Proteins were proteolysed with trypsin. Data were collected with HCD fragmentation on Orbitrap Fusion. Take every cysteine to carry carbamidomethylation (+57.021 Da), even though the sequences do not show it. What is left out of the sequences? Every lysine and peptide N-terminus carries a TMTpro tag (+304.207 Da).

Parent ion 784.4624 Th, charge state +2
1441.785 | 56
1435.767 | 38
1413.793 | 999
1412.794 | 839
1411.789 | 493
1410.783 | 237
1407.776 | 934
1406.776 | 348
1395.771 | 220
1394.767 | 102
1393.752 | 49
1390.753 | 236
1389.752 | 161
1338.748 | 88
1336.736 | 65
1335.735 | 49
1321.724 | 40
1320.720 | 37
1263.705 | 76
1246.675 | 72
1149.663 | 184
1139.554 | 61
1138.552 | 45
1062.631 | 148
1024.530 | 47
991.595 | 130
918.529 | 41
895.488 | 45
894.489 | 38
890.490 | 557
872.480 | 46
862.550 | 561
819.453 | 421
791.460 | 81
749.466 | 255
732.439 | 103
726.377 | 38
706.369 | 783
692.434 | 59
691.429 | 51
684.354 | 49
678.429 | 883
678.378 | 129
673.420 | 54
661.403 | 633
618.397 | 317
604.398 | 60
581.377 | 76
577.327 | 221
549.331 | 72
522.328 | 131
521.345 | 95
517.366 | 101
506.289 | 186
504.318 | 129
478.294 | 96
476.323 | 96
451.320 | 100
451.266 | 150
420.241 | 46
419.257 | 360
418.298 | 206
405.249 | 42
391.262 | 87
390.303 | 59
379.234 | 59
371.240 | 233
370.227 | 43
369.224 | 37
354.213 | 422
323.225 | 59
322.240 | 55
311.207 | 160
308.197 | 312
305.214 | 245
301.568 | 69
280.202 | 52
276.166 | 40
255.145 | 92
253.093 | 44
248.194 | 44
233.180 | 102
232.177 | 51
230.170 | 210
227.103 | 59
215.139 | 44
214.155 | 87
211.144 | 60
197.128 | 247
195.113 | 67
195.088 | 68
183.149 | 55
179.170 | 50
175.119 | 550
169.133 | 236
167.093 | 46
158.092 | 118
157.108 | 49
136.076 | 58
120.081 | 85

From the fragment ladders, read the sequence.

A precursor at m/z 784.4624 with charge 2+ means a neutral mass of 1566.910 Da.

The y series is read from the C-terminus and starts from water plus a proton (19.018):
y1 175.119: +156.101 = R
y3 371.240: +196.121 = a gap consistent with P + V
y5 581.377: +210.137 = a gap consistent with L/I + P
y6 678.429: +97.052 = P
y7 749.466: +71.037 = A
y8 862.550: +113.084 = L/I
y9 991.595: +129.045 = E
y10 1062.631: +71.036 = A
y11 1149.663: +87.032 = S
The gap from the last y ion to the whole peptide (MH+) is 418.25, which corresponds to N with the terminal +304.21

In the b series, reading runs from the N-terminus and begins at a proton (1.007):
b1 419.257: +418.250 = N with the terminal +304.21
b2 506.289: +87.032 = S
b3 577.327: +71.038 = A
b4 706.369: +129.042 = E
b5 819.453: +113.084 = L/I
b6 890.490: +71.037 = A

Together the steps give NSAELAP[gap 210.137][gap 196.121]R, with each open stretch written as its mass. Any L could be I.

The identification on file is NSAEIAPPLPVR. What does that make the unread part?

210.137 Da is PL, whose residues add up to 210.137.
196.121 Da is PV, whose residues add up to 196.121.
Total: 1566.905 Da calculated, 1566.910 Da from the precursor.

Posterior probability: 99%
Fragment annotation: 175.12 is y_1 | 371.24 is y_3 | 581.38 is y_5 | 678.43 is y_6 | 749.47 is y_7 | 862.55 is y_8 | 991.60 is y_9 | 1062.63 is y_10 | 1149.66 is y_11 | 419.26 is b_1 | 506.29 is b_2 | 577.33 is b_3 | 706.37 is b_4 | 819.45 is b_5 | 890.49 is b_6 | 157.11 is y_1-H2O | 158.09 is y_1-NH3 | 354.21 is y_3-NH3 | 661.40 is y_6-NH3 | 732.44 is y_7-NH3 | 872.48 is b_6-H2O | 391.26 is a_1 | 478.29 is a_2 | 549.33 is a_3 | 678.38 is a_4 | 791.46 is a_5 | 169.13 is internal PV-CO | 183.15 is internal PL-CO | 195.11 is internal PP | 197.13 is internal PV | 211.14 is internal PL | 308.20 is internal PPL | 379.23 is internal IAPP | 405.25 is internal PPLP | 504.32 is internal PPLPV | 305.21 is tag ion